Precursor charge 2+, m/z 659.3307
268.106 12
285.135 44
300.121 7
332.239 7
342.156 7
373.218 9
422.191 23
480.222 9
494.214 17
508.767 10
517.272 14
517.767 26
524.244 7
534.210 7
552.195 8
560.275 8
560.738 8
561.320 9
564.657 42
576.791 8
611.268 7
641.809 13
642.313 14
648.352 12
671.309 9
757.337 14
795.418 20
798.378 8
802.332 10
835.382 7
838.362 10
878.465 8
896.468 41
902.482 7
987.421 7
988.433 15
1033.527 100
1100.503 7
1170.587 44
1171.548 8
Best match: FHHTFSTEIAK [confident, 99%]
Mods: none | Chemical formula: C61H88N16O17 | Calculated monoisotopic mass: 1316.6513 Da | Mass error: -3.4 ppm | Cleavages seen: 9 of 10 | Protein: Protein disulfide-isomerase A4 (PDIA4, Q29RV1) | Position in protein: 335-345 | Organism: Bos taurus | Neutral mass: 1316.647 Da | Stretches of unproven order: T7-E8
Fragment matches: 285.135 is b2, 422.191 is b3, 494.214 is b8++, 517.272 is y9++, 561.320 is y5, 576.791 is y10-H2O++, 648.352 is y6, 757.337 is b6, 795.418 is y7, 878.465 is y8-H2O, 896.468 is y8, 987.421 is b8, 1033.527 is y9, 1100.503 is b9, 1170.587 is y10, 1171.548 is b10

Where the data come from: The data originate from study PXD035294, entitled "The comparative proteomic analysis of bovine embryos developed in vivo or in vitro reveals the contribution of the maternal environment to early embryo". The specimen is from Bos taurus. Digested with trypsin. Run on timsTOF.